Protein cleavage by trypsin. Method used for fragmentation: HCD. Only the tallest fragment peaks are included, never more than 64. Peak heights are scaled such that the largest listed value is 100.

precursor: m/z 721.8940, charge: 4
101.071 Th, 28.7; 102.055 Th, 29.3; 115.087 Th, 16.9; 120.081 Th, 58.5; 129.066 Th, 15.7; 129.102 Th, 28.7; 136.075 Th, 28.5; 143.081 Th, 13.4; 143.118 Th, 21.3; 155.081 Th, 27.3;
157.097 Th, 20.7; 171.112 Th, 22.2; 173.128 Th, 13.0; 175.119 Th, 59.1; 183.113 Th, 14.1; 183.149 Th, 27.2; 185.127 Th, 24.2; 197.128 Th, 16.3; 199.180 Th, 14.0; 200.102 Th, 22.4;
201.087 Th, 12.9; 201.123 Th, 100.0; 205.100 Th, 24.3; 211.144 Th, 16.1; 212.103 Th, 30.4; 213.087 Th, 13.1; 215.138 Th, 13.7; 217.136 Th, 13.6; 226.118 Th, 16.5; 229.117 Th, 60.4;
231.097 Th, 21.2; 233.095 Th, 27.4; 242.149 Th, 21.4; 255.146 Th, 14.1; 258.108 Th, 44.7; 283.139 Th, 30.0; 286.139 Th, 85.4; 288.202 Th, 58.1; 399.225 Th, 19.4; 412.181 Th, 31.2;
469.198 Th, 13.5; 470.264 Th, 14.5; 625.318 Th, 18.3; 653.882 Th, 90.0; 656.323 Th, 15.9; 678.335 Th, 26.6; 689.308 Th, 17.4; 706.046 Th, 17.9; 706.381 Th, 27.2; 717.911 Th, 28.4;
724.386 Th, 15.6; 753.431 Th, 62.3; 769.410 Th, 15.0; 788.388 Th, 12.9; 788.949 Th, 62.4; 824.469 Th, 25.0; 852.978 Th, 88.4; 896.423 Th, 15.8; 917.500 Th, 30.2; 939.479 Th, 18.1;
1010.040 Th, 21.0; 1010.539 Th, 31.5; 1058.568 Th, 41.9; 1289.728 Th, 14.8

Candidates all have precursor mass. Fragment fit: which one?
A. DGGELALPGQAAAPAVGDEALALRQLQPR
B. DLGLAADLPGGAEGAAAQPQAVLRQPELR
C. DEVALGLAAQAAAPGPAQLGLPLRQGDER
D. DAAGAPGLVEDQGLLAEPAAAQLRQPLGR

Chosen: B (DLGLAADLPGGAEGAAAQPQAVLRQPELR). Matches (b and y ions) = 2 for A, 18 for B, 4 for C and 2 for D.

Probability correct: 99%
Ion assignments:
101.07 → imm(Q)
102.06 → imm(E)
115.09 → int AA-CO
129.07 → int GA
143.08 → int AA
143.12 → int LG-CO
155.08 → int PG
171.11 → int LG
175.12 → y1
183.15 → int LP-CO
185.13 → int LA
200.10 → int AQ
201.09 → int AE
201.12 → a2
211.14 → int LP
212.10 → int PGG
226.12 → int QP
229.12 → b2
242.15 → int GLA
258.11 → int AAD
283.14 → int PGGA
286.14 → b3
288.20 → y2
399.23 → b4
412.18 → int PGGAE
470.26 → b5
653.88 → y11²⁺
656.32 → b7
706.05 → y21³⁺
706.38 → y21³⁺+i
717.91 → y12²⁺
753.43 → y13²⁺
769.41 → b8
788.95 → y14²⁺
824.47 → y15²⁺
852.98 → y16²⁺
917.50 → y17²⁺
1010.04 → y20²⁺
1010.54 → y20²⁺+i
1058.57 → y21²⁺
1289.73 → y11-NH3